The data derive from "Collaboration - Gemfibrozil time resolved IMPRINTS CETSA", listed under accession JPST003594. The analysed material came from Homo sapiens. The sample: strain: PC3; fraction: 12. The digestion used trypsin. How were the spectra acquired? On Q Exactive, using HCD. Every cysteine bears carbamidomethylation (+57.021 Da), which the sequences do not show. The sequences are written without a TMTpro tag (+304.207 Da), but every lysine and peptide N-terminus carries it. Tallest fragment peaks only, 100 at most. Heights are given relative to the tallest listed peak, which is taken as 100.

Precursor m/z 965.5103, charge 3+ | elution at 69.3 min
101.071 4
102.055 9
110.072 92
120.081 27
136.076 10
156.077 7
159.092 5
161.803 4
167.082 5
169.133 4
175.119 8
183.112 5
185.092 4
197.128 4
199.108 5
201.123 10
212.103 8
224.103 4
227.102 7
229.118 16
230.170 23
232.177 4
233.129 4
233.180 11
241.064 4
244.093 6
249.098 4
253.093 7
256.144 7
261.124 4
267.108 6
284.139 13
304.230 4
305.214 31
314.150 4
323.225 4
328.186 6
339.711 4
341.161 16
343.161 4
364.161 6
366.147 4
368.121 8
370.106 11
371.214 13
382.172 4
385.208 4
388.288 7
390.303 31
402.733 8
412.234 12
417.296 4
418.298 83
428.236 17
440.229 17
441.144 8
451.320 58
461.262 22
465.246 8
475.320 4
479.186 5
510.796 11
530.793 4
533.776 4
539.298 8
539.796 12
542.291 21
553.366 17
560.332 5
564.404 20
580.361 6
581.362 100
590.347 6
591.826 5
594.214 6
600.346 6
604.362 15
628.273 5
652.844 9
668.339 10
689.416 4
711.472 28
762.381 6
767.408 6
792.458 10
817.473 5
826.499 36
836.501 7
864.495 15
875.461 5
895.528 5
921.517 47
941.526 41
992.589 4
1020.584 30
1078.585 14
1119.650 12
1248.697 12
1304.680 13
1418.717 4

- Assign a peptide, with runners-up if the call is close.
  LYPWGVVEVENPEHN(deam)DFLK 99%

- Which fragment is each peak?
  imm. E at 102.055, imm. H at 110.072, imm. F at 120.081, imm. Y at 136.076, imm. W at 159.092, int. PE-28 at 199.108, int. VE-28 at 201.123, int. NP at 212.103, int. PE at 227.102, int. VE at 229.118, int. YP-28 at 233.129, int. EN at 244.093, int. EH-18 at 249.098, int. HN(deam) at 253.093, int. PW-28 at 256.144, int. YP at 261.124, int. EH at 267.108, int. PW at 284.139, intact tag at 305.214, int. VVE at 328.186, int. PWG at 341.161, int. VEN at 343.161, int. PEH at 364.161, int. HN(deam)D at 368.121, int. GVVE at 385.208, a1 at 390.303, b1 at 418.298, int. PWGV at 440.229, y1 at 451.320, int. PEHN(deam) at 479.186, y6-18^2+ at 530.793, int. PWGVV at 539.298, y6^2+ at 539.796, a2 at 553.366, y2 at 564.404, b2 at 581.362, int. PEHN(deam)D at 594.214, y8^2+ at 652.844, int. PWGVVE at 668.339, y3 at 711.472, y4 at 826.499, a4 at 836.501, b4 at 864.495, b5 at 921.517, y5 at 941.526, a6 at 992.589, b6 at 1020.584, y6 at 1078.585, b7 at 1119.650, b8 at 1248.697, y8 at 1304.680, y9 at 1418.717

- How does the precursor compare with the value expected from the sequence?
  The mass error is -2.0 ppm, as the calculated m/z is 965.5122.